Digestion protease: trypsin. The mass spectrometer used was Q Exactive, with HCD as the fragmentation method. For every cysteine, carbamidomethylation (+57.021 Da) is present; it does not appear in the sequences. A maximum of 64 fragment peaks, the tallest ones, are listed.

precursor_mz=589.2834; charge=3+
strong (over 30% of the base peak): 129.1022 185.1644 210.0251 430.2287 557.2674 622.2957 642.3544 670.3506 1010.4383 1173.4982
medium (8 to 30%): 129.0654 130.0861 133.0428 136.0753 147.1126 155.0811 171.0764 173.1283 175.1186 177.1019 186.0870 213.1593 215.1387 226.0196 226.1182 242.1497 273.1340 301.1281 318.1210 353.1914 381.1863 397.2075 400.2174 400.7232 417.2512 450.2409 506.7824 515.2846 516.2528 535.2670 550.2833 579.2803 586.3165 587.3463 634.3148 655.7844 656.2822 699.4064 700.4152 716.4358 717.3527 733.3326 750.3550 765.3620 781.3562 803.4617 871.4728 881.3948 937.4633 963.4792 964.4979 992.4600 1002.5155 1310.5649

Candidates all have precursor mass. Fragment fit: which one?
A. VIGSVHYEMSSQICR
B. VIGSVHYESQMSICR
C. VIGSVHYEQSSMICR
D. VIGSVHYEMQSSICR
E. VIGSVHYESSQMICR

Final answer: D, VIGSVHYEMQSSICR. The b and y ions that match come to 8 for A, 8 for B, 8 for C, 10 for D and 8 for E.

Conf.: confident, 99%
Marked peaks: 133.0428 (immonium C(cam)); 136.0753 (immonium Y); 175.1186 (y1); 185.1644 (a2); 213.1593 (b2); 318.1210 (y2-NH3); 381.1863 (internal GSVH); 535.2670 (y4); 622.2957 (y5); 655.7844 (y10++); 656.2822 (y10++ isotope); 733.3326 (y6-NH3); 750.3550 (y6); 881.3948 (y7); 1010.4383 (y8); 1173.4982 (y9); 1310.5649 (y10)